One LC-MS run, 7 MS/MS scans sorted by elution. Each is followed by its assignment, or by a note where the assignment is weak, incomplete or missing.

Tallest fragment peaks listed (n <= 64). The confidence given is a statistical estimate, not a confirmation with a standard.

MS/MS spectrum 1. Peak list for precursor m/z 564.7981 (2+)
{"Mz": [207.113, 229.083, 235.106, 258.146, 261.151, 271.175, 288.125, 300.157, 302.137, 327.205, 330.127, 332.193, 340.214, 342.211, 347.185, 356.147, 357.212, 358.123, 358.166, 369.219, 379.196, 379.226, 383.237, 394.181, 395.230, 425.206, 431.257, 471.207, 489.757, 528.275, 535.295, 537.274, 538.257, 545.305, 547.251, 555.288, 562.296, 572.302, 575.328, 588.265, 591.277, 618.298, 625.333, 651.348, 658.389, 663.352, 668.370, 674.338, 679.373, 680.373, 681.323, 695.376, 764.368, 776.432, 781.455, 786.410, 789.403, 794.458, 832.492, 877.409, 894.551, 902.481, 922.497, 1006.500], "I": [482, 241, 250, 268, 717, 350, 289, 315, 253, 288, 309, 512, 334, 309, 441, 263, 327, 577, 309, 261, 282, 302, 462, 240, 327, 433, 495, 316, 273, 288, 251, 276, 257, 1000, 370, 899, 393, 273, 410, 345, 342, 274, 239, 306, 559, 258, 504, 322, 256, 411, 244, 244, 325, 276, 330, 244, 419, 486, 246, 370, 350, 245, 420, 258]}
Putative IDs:
- [Acetyl]-ADELINVGQK (confidence 0.80)
- something else (confidence 0.20)
What each peak is:
- 545.305: y5
- 358.123: b3
- 658.389: y6
- 332.193: y3
- 431.257: y4
- 471.207: b4
- 330.127: a3
- 327.205: internal INV
- 528.275: y5-NH3
- 258.146: y2-NH3
- 229.083: b2

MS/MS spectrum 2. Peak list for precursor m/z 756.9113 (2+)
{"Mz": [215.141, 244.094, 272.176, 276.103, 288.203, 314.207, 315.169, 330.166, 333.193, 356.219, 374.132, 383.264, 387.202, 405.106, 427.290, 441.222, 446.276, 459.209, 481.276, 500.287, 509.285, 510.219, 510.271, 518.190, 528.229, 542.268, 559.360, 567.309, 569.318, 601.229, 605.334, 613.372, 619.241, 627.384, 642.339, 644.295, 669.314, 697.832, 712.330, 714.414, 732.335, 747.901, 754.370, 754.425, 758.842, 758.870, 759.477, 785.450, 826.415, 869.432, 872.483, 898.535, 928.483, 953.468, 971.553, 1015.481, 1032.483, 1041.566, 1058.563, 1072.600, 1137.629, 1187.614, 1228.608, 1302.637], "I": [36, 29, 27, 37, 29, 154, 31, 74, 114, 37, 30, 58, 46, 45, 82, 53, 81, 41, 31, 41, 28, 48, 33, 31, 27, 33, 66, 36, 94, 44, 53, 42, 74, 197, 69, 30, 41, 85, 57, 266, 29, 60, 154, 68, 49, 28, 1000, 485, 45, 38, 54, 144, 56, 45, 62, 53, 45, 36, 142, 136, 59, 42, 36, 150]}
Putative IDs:
- GVFHTVEQVDIIR (confidence 0.65)
- something else (confidence 0.35)
What each peak is:
- 1072.600: y9
- 971.553: y8
- 747.901: p-H2O²⁺
- 872.483: y7
- 441.222: b4
- 605.334: y10²⁺
- 542.268: b5
- 288.203: y2

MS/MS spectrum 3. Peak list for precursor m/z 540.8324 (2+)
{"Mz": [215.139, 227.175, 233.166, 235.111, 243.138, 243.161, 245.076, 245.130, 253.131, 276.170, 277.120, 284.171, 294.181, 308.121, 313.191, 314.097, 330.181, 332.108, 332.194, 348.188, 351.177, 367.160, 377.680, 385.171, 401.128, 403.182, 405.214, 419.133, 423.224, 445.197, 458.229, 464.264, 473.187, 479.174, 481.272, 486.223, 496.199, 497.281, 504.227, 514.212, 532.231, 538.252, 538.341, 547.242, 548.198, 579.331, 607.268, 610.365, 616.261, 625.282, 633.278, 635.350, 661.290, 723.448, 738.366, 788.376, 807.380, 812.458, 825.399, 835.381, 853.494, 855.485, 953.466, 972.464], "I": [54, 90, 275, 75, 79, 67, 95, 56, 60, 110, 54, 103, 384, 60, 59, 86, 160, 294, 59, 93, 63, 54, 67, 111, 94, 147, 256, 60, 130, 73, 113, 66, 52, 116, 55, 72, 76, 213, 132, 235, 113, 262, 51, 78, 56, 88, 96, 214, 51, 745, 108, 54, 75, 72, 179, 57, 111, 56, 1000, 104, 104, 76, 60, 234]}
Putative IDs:
- LLMLLGGVHK (confidence 0.85)
- something else (confidence 0.15)
Modified residues: none
Share of listed intensity explained: 8%
Backbone bonds with an ion: 5 of 9
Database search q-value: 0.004
What each peak is:
- 610.365: y6
- 497.281: y5
- 284.171: y2
- 227.175: b2
- 723.448: y7

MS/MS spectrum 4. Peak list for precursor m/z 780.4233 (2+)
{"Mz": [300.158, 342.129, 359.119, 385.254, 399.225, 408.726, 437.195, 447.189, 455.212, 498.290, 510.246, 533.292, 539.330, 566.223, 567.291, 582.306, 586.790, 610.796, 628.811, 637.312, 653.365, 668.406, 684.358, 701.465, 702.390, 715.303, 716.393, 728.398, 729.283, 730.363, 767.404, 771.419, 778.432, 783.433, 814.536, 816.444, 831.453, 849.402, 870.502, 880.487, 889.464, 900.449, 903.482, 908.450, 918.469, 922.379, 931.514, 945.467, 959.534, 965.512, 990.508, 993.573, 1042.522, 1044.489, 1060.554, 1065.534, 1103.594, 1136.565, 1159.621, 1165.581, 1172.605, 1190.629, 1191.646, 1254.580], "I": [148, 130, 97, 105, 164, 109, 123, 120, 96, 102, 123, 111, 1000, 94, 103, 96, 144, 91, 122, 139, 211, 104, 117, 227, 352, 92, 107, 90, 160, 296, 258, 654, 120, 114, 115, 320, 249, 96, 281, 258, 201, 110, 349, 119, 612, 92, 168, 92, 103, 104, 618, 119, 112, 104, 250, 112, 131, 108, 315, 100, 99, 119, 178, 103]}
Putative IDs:
- DIAVVETPDVASLTK isolated at M+2 (confidence 0.65)
- something else (confidence 0.35)
What each peak is:
- 1159.621: y11
- 1060.554: y10
- 931.514: y9
- 399.225: b4
- 300.158: b3
- 716.393: y7-NH3
- 498.290: b5

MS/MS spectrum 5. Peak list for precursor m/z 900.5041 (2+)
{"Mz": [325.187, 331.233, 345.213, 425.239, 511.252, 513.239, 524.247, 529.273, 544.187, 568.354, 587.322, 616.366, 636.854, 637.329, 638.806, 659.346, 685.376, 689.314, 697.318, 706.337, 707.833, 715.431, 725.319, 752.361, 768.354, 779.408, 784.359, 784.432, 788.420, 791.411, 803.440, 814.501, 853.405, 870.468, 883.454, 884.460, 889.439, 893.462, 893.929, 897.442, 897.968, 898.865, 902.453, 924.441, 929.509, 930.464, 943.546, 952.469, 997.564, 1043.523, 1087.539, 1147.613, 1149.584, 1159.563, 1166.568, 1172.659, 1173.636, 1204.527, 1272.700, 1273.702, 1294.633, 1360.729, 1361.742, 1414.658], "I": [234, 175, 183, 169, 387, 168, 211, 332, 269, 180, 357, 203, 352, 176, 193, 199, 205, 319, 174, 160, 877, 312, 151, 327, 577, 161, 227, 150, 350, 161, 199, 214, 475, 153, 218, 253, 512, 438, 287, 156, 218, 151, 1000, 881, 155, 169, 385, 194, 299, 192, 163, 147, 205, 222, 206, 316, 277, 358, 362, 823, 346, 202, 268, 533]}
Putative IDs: no reliable match

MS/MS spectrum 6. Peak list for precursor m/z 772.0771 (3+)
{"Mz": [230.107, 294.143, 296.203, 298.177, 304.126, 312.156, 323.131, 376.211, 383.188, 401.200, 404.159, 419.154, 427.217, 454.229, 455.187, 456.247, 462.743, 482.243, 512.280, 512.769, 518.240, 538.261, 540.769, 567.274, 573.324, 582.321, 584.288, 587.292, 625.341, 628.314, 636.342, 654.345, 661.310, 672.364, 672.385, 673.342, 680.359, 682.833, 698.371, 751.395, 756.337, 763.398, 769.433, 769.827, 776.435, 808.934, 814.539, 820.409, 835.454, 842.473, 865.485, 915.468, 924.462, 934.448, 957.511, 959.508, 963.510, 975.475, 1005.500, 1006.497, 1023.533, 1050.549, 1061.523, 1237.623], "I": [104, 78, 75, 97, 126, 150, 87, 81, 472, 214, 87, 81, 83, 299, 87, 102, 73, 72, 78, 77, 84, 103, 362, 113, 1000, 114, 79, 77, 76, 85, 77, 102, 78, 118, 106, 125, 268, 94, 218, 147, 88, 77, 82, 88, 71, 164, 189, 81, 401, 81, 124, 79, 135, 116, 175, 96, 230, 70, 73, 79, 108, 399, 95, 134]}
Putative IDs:
- [Acetyl]-LSSAPSLPEVQLSQYVPSLEK (confidence 0.80)
- something else (confidence 0.20)
What each peak is:
- 573.324: y5
- 383.188: b4-H2O
- 835.454: y7
- 1050.549: y9
- 454.229: internal PEVQ
- 680.359: b7-H2O
- 963.510: y8
- 698.371: b7
- 401.200: b4
- 957.511: y17²⁺
- 808.934: y14²⁺
- 312.156: b3-H2O
- 751.395: y13-H2O²⁺
- 924.462: b9
- 865.485: y15²⁺
- 582.321: y10²⁺
- 567.274: b6-H2O
- 1023.533: b10
- 672.385: y6
- 654.345: internal PEVQLS
- 298.177: internal PSL
- 427.217: internal SLPE

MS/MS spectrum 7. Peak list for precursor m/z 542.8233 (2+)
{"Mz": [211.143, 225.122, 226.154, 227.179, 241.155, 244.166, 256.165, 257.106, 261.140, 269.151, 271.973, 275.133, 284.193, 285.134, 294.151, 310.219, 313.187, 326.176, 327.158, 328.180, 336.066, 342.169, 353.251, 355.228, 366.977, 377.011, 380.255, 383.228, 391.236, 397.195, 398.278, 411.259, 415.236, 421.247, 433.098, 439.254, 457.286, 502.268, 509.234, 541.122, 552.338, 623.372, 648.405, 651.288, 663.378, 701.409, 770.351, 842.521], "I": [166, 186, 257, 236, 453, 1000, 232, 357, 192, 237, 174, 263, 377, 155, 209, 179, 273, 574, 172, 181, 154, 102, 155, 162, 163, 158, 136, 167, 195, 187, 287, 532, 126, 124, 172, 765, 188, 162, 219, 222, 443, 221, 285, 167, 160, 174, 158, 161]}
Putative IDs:
- [Delta:H(2)C(2)]-IEGLLAAFPK (confidence 0.90)
Modified residues: an acetaldehyde adduct on the N-terminus
Share of listed intensity explained: 42%
Backbone bonds with an ion: 7 of 9
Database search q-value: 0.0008
What each peak is:
- 244.166: y2
- 439.254: b4
- 326.176: b3
- 411.259: a4
- 241.155: a2
- 552.338: b5
- 226.154: y2-H2O
- 269.151: b2
- 256.165: internal LAA
- 623.372: b6
- 391.236: y3
- 421.247: b4-H2O

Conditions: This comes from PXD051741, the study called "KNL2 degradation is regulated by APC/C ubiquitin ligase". Sample: Arabidopsis thaliana. Recorded for this sample: extract: IgG bead affinity purification, in-gel tryptic digest. Enzyme used for proteolysis: trypsin. What were the spectra measured on? maXis.